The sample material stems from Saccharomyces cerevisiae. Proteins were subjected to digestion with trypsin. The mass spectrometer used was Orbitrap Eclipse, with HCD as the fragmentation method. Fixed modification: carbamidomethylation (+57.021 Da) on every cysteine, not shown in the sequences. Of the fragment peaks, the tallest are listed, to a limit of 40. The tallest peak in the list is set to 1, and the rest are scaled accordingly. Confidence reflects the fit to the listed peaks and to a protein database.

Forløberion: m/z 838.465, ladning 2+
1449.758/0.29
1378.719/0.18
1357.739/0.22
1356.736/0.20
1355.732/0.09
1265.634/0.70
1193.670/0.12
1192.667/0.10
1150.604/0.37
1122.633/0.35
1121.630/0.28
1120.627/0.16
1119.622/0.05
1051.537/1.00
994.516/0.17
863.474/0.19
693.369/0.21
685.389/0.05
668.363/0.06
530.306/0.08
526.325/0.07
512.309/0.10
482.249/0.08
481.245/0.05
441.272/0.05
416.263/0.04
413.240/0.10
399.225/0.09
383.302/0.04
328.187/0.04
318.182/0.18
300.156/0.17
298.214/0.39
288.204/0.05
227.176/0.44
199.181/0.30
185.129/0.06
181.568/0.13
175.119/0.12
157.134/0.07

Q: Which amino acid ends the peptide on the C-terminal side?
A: Residue: arginine (R).

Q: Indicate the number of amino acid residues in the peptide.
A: 14 residues long.

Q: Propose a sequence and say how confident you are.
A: ILAIDVGMK(+42.01)YNQIR
Match confidence: firm, 99%

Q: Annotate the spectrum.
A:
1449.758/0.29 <y12>
1378.719/0.18 <y11>
1357.739/0.22 <unknown>
1356.736/0.20 <unknown>
1355.732/0.09 <unknown>
1265.634/0.70 <y10>
1193.670/0.12 <unknown>
1192.667/0.10 <unknown>
1150.604/0.37 <y9>
1122.633/0.35 <unknown>
1121.630/0.28 <unknown>
1120.627/0.16 <unknown>
1119.622/0.05 <unknown>
1051.537/1.00 <y8>
994.516/0.17 <y7>
863.474/0.19 <y6>
693.369/0.21 <y5>
685.389/0.05 <unknown>
668.363/0.06 <unknown>
530.306/0.08 <y4>
526.325/0.07 <b5>
512.309/0.10 <unknown>
482.249/0.08 <unknown>
481.245/0.05 <unknown>
441.272/0.05 <unknown>
416.263/0.04 <y3>
413.240/0.10 <int LAID>
399.225/0.09 <int AIDV>
383.302/0.04 <unknown>
328.187/0.04 <int IDV>
318.182/0.18 <unknown>
300.156/0.17 <int AID>
298.214/0.39 <b3>
288.204/0.05 <y2>
227.176/0.44 <b2>
199.181/0.30 <a2>
185.129/0.06 <int LA>
181.568/0.13 <unknown>
175.119/0.12 <y1>
157.134/0.07 <int LA-28>

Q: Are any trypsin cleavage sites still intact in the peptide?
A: Zero missed sites.

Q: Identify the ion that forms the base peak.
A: Assignment for m/z 1051.537: y8, i.e. the last 8 residues (GMKYNQIR), charge 1+.

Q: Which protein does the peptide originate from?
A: Multifunctional protein URA2 (URA2, P07259), residues 229 to 242.

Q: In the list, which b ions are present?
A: b2, b3 and b5.